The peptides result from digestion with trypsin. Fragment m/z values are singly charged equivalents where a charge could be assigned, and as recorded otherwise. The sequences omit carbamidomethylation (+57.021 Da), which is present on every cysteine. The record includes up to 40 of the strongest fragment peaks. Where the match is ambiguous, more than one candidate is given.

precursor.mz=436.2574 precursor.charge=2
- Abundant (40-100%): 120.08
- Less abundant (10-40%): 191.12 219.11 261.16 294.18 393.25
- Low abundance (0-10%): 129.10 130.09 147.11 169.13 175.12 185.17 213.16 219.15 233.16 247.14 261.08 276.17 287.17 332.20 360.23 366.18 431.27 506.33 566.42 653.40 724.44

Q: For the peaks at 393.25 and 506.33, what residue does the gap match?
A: The distance between the peaks is 113.08, which fits the residue mass of leucine or isoleucine (L/I), 113.08.

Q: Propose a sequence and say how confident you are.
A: FAFIVFK (firm, 99%)

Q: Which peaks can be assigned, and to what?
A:
immonium F	120.08
a2	191.12
y2	294.18
int(FI)	261.16
b2	219.11
y3	393.25
y1	147.11
int(FI-CO)	233.16
int(AFI)	332.20
y1-H2O	129.10
y5	653.40
int(FIV)	360.23
y6	724.44
y1-NH3	130.09
y4	506.33
y2-H2O	276.17
int(IV)	213.16
int(AFIV)	431.27
b3	366.18
int(VF)	247.14
int(IV-CO)	185.17

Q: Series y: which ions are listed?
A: y1, y2, y3, y4, y5 and y6.

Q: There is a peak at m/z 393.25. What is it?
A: That's y3 at m/z 393.25, in other words the last 3 residues (VFK), charge 1+.

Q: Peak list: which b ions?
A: b2 and b3.

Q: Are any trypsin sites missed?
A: None present.